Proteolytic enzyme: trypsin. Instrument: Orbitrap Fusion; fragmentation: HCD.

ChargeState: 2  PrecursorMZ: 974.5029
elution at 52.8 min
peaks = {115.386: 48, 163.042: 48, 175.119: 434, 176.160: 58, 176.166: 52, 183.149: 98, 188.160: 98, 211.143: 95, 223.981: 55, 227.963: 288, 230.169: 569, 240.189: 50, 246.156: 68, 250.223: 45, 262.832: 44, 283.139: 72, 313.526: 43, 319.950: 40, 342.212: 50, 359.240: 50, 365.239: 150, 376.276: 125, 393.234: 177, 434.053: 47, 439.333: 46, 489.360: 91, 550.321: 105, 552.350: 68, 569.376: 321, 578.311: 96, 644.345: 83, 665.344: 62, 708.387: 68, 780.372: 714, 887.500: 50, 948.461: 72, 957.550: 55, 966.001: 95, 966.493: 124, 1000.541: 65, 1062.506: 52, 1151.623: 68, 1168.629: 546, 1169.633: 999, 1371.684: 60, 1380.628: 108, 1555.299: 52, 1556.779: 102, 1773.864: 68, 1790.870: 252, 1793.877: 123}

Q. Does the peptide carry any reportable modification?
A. Yes. Modification(s): a TMT 6/10/11-plex tag on the N-terminus.

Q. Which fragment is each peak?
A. {"y1": 175.119, "y2": 246.156, "y3": 359.240, "y5": 569.376, "y9": 1000.541, "y11": 1168.629, "b1": 393.234, "b3": 578.311, "b4": 665.344, "b5": 780.372, "b7": 948.461, "b8": 1062.506, "y3-NH3": 342.212, "y5-NH3": 552.350, "a1": 365.239, "a3": 550.321, "int. PI-CO": 183.149, "int. PI": 211.143, "int. PAN": 283.139, "intact tag": 230.169}

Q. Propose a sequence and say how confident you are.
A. (+229.16)-YGQSDPANTSEPILAR
Chance of being right: 99%

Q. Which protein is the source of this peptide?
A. Bent, isoform F (bt, D1YSG0), residues 6733 to 6748.

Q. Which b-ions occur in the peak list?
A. b1, b3, b4, b5, b7 and b8.